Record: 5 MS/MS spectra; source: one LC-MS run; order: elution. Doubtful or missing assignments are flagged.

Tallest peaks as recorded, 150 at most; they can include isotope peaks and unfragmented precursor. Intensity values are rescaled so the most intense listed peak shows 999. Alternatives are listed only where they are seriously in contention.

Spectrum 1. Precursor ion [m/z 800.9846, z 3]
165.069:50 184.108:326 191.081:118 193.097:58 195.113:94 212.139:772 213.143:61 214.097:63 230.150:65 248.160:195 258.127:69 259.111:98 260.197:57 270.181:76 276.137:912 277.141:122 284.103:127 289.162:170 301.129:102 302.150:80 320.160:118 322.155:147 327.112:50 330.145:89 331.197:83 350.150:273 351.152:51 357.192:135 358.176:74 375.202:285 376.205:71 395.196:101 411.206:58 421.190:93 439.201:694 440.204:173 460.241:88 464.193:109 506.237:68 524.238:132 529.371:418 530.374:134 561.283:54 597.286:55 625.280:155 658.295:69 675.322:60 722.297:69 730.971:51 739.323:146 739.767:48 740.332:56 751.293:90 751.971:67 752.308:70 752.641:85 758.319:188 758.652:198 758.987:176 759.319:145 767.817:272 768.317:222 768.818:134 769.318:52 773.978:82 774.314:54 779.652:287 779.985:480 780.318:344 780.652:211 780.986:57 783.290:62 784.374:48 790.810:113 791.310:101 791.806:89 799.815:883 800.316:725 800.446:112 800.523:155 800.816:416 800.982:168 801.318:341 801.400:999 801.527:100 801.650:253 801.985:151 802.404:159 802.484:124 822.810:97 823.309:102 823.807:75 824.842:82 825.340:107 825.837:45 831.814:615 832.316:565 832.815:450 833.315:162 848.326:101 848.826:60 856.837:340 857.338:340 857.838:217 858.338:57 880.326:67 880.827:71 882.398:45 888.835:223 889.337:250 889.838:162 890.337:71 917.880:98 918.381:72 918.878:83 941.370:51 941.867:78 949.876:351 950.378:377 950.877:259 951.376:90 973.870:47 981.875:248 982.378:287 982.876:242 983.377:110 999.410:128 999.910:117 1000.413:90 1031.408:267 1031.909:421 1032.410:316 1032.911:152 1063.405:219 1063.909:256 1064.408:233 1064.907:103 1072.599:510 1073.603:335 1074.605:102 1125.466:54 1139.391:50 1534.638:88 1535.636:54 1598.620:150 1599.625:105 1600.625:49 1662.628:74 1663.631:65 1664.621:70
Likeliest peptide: M(ox)KYWNPSC(cam)EC(cam)M(diox)SRDEMTK
Match confidence: 25%
Alternative assignments: M(ox)KYWNPSC(cam)EC(cam)MSRDEM(diox)TK (10%); something unlisted (65%)
Peaks accounted for (top candidate): 248.160 (y2), 739.767 (y11++), 783.290 (y12++), 1662.628 (y13), 831.814 (y13++), 888.835 (y14++), 981.875 (y15++), 1063.405 (y16++), 751.971 (y17+++), 276.137 (b2), 439.201 (b3), 625.280 (b4), 739.323 (b5), 230.150 (y2-H2O), 822.810 (y13-H2O++), 880.326 (y14-NH3++), 212.139 (b2-CH4SO), 258.127 (b2-H2O), 259.111 (b2-NH3), 375.202 (b3-CH4SO), 421.190 (b3-H2O), 561.283 (b4-CH4SO), 675.322 (b5-CH4SO), 722.297 (b5-NH3), 411.206 (a3), 597.286 (a4), 779.652 (parent-CH4SO+++), 800.982 (parent+++), 464.193 (internal YWN), 213.143 (b2-CH4SO isotope), 277.141 (b2 isotope), 376.205 (b3-CH4SO isotope), 440.204 (b3 isotope), 740.332 (b5 isotope), 752.308 (y17+++ isotope), 752.641 (y17+++ 2nd isotope), 779.985 (parent-CH4SO+++ isotope), 780.318 (parent-CH4SO+++ 2nd isotope), 780.652 (parent-CH4SO+++ 3rd isotope), 801.318 (parent+++ isotope), 801.650 (parent+++ 2nd isotope), 801.985 (parent+++ 3rd isotope), 823.309 (y13-H2O++ isotope), 823.807 (y13-H2O++ 2nd isotope), 832.316 (y13++ isotope), 832.815 (y13++ 2nd isotope), 833.315 (y13++ 3rd isotope), 880.827 (y14-NH3++ isotope), 889.337 (y14++ isotope), 889.838 (y14++ 2nd isotope), 890.337 (y14++ 3rd isotope), 982.378 (y15++ isotope), 982.876 (y15++ 2nd isotope), 983.377 (y15++ 3rd isotope), 1063.909 (y16++ isotope), 1064.408 (y16++ 2nd isotope), 1064.907 (y16++ 3rd isotope), 1663.631 (y13 isotope), 1664.621 (y13 2nd isotope)

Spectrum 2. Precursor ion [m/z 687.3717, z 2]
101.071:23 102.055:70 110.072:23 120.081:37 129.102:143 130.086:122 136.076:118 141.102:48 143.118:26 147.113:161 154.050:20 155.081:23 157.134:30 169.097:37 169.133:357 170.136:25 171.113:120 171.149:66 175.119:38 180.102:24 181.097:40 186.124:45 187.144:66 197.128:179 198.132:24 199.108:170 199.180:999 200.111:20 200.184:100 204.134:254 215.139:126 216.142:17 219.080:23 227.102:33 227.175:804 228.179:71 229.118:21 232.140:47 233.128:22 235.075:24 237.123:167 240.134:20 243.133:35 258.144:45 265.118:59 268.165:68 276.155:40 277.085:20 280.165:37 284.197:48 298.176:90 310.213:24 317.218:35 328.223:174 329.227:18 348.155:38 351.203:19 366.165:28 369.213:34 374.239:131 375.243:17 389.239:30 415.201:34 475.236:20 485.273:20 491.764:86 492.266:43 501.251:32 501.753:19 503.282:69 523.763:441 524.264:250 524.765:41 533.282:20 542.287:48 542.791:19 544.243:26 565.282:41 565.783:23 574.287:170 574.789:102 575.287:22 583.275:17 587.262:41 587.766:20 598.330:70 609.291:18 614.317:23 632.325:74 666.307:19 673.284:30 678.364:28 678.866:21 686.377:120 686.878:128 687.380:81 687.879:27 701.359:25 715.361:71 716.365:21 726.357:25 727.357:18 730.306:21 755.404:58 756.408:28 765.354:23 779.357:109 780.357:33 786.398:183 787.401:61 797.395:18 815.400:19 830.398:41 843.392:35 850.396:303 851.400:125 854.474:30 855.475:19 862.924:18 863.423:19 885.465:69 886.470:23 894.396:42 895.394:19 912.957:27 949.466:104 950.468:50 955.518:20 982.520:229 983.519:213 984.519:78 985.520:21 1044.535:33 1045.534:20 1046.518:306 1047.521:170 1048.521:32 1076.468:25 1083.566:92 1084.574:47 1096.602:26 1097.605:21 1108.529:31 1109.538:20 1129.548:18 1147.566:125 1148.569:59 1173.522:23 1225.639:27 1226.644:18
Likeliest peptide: LITPVAM(ox)EEGLK(cam)
Match confidence: 65%
Alternative assignments: something unlisted (35%)
Peaks accounted for: 204.134 (y1), 317.218 (y2), 374.239 (y3), 503.282 (y4), 632.325 (y5), 779.357 (y6), 850.396 (y7), 949.466 (y8), 475.236 (y8++), 1046.518 (y9), 523.763 (y9++), 1147.566 (y10), 574.287 (y10++), 227.175 (b2), 328.223 (b3), 186.124 (y1-H2O), 485.273 (y4-H2O), 614.317 (y5-H2O), 715.361 (y6-CH4SO), 786.398 (y7-CH4SO), 885.465 (y8-CH4SO), 982.520 (y9-CH4SO), 491.764 (y9-CH4SO++), 1083.566 (y10-CH4SO), 1129.548 (y10-H2O), 542.287 (y10-CH4SO++), 565.282 (y10-H2O++), 310.213 (b3-H2O), 199.180 (a2), 678.364 (parent-H2O++), 143.118 (internal VA-CO), 169.133 (internal PV-CO), 171.113 (internal VA), 181.097 (internal TP-H2O), 187.144 (internal IT-CO), 197.128 (internal PV), 199.108 (internal TP), 215.139 (internal IT), 219.080 (internal AM(ox)), 268.165 (internal PVA), 277.085 (internal M(ox)E), 280.165 (internal TPV-H2O), 298.176 (internal TPV), 369.213 (internal TPVA), 415.201 (internal PVAM(ox)), 544.243 (internal PVAM(ox)E), 673.284 (internal PVAM(ox)EE), 102.055 (immonium E), 170.136 (internal PV-CO isotope), 198.132 (internal PV isotope), 200.111 (internal TP isotope), 200.184 (a2 isotope), 216.142 (internal IT isotope), 228.179 (b2 isotope), 329.227 (b3 isotope), 375.243 (y3 isotope), 492.266 (y9-CH4SO++ isotope), 524.264 (y9++ isotope), 524.765 (y9++ 2nd isotope), 542.791 (y10-CH4SO++ isotope), 565.783 (y10-H2O++ isotope), 574.789 (y10++ isotope), 575.287 (y10++ 2nd isotope), 678.866 (parent-H2O++ isotope), 716.365 (y6-CH4SO isotope), 780.357 (y6 isotope), 787.401 (y7-CH4SO isotope), 851.400 (y7 isotope), 886.470 (y8-CH4SO isotope), 950.468 (y8 isotope), 983.519 (y9-CH4SO isotope), 984.519 (y9-CH4SO 2nd isotope), 985.520 (y9-CH4SO 3rd isotope), 1047.521 (y9 isotope), 1048.521 (y9 2nd isotope), 1084.574 (y10-CH4SO isotope), 1148.569 (y10 isotope)

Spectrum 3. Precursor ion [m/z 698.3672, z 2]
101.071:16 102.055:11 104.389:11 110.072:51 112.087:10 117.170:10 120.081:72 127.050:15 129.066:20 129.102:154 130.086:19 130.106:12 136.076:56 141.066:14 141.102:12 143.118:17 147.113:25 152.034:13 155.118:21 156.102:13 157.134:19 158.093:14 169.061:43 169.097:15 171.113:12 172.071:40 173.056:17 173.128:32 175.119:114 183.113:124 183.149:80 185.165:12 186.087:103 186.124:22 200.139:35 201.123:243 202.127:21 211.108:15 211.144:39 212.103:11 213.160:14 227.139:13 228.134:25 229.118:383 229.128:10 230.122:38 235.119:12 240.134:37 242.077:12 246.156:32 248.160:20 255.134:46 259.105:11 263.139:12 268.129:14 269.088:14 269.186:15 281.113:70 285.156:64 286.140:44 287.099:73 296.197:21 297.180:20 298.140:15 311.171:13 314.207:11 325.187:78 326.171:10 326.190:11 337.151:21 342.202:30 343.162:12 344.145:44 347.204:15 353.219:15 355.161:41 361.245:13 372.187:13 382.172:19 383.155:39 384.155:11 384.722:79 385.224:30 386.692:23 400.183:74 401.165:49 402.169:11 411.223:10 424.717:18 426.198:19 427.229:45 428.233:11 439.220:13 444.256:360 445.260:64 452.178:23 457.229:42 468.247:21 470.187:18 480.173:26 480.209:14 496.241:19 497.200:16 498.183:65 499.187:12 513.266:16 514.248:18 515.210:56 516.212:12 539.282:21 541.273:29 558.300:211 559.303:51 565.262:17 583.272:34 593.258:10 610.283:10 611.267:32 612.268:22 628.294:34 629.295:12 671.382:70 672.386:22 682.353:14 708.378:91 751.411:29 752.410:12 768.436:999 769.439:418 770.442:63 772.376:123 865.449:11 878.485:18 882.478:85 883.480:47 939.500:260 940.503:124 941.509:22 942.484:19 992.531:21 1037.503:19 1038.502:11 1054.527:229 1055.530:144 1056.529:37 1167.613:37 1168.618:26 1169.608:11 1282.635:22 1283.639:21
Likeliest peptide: unknown

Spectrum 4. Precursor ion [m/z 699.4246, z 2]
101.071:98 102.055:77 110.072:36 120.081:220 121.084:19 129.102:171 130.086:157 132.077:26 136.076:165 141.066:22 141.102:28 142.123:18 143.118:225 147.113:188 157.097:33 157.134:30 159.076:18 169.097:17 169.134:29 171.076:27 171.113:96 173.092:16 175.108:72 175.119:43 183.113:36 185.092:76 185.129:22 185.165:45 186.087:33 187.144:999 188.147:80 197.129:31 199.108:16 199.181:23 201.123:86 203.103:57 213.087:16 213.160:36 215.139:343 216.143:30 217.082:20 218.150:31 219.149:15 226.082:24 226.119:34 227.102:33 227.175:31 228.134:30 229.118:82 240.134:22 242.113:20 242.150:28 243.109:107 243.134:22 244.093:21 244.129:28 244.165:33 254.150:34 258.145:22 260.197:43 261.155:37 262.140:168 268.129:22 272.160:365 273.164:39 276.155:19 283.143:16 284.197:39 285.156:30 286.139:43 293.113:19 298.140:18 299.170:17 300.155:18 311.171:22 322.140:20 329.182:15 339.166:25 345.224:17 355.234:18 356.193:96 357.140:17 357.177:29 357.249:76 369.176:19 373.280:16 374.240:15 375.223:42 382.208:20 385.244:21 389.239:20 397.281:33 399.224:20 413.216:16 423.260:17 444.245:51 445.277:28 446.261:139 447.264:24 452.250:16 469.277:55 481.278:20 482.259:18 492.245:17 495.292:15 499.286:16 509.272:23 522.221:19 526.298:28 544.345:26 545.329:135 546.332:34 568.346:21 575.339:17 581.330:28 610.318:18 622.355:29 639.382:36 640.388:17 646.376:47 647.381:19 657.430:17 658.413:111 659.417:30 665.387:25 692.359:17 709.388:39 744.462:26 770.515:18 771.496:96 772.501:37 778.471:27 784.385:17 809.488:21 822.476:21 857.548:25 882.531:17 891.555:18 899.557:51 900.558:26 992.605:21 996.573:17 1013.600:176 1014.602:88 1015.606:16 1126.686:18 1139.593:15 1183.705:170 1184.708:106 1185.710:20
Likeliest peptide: TLGINQLIVAIN(deam)K
Match confidence: 99%
Alternative assignments: none found
Modifications: deamidation on N12 | Explained intensity: 68% | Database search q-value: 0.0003
Peaks accounted for: 147.113 (y1), 262.140 (y2), 375.223 (y3), 446.261 (y4), 545.329 (y5), 658.413 (y6), 771.496 (y7), 899.557 (y8), 1013.600 (y9), 1126.686 (y10), 1183.705 (y11), 215.139 (b2), 272.160 (b3), 385.244 (b4), 499.286 (b5), 129.102 (y1-H2O), 130.086 (y1-NH3), 244.129 (y2-H2O), 882.531 (y8-NH3), 996.573 (y9-NH3), 197.129 (b2-H2O), 254.150 (b3-H2O), 481.278 (b5-H2O), 482.259 (b5-NH3), 610.318 (b6-NH3), 187.144 (a2), 244.165 (a3), 357.249 (a4), 143.118 (internal LG-CO), 157.134 (internal AI-CO), 171.113 (internal LG), 185.129 (internal AI), 185.165 (internal IV-CO), 199.181 (internal LI-CO), 201.123 (internal IN(deam)-CO), 213.160 (internal IV), 227.175 (internal LI), 228.134 (internal IN), 229.118 (internal IN(deam)), 242.150 (internal QL), 243.109 (internal NQ), 284.197 (internal LGI), 285.156 (internal GIN), 300.155 (internal AIN(deam)), 355.234 (internal QLI), 356.193 (internal INQ), 397.281 (internal LIVA), 399.224 (internal VAIN(deam)), 413.216 (internal GINQ), 469.277 (internal INQL), 101.071 (immonium Q), 188.147 (a2 isotope), 216.143 (b2 isotope), 273.164 (b3 isotope), 447.264 (y4 isotope), 546.332 (y5 isotope), 659.417 (y6 isotope), 772.501 (y7 isotope), 900.558 (y8 isotope), 1014.602 (y9 isotope), 1015.606 (y9 2nd isotope), 1184.708 (y11 isotope), 1185.710 (y11 2nd isotope)

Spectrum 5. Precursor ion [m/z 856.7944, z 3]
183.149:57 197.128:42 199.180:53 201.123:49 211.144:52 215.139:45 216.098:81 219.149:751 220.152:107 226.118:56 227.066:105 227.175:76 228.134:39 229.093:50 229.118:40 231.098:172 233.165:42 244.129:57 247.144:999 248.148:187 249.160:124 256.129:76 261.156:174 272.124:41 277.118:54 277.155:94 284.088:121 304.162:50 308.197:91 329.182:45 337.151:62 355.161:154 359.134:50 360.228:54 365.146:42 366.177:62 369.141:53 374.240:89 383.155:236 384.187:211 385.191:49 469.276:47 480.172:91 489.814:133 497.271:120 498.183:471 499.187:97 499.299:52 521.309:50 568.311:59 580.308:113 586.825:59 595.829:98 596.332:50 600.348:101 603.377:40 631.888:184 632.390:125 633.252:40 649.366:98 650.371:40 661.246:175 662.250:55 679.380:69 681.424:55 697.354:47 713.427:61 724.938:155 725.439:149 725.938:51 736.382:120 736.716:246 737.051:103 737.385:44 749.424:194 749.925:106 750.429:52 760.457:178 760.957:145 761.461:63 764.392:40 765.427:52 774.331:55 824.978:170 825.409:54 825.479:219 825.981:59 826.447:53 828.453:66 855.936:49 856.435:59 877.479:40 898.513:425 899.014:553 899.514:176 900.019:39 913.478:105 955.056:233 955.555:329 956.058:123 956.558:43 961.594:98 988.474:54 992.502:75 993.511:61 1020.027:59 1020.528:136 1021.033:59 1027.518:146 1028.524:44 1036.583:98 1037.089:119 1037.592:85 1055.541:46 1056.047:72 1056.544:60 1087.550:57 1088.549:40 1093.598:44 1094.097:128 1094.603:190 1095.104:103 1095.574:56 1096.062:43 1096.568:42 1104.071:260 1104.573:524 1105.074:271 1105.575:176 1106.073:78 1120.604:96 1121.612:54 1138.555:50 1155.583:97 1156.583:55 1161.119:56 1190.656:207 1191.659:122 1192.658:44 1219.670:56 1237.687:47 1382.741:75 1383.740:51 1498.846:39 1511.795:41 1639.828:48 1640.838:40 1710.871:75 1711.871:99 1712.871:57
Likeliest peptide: VFIPASQISDQYVKDLNQFLNK at M+1
Match confidence: 85%
Alternative assignments: something unlisted (15%)
Modifications: none | Explained intensity: 31% | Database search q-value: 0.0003
Peaks accounted for: 261.156 (y2), 374.240 (y3), 521.309 (y4), 649.366 (y5), 1711.871 (y14), 1020.528 (y17++), 1056.047 (y18++), 1104.573 (y19++), 736.716 (y19+++), 1161.119 (y20++), 247.144 (b2), 360.228 (b3), 244.129 (y2-NH3), 1096.062 (y19-NH3++), 219.149 (a2), 256.129 (internal PAS), 329.182 (internal SQI), 384.187 (internal PASQ), 497.271 (internal PASQI), 220.152 (a2 isotope), 248.148 (b2 isotope), 385.191 (internal PASQ isotope), 650.371 (y5 isotope), 737.051 (y19+++ isotope), 737.385 (y19+++ 2nd isotope), 1021.033 (y17++ isotope), 1056.544 (y18++ isotope), 1096.568 (y19-NH3++ isotope), 1105.074 (y19++ isotope), 1105.575 (y19++ 2nd isotope), 1106.073 (y19++ 3rd isotope), 1712.871 (y14 isotope)

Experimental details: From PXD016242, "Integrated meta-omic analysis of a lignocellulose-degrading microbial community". Recorded for this sample: organism: SEM1b microbial consortium (Ruminiclostridium thermocellum, Coprothermobacter proteolyticus, Methanothermobacter thermautotrophicus and others); material: cells from culture; medium: spruce cellulose medium; time: 23 h. Proteins were cut into peptides with trypsin. Instrument: Q Exactive (fragmentation by HCD).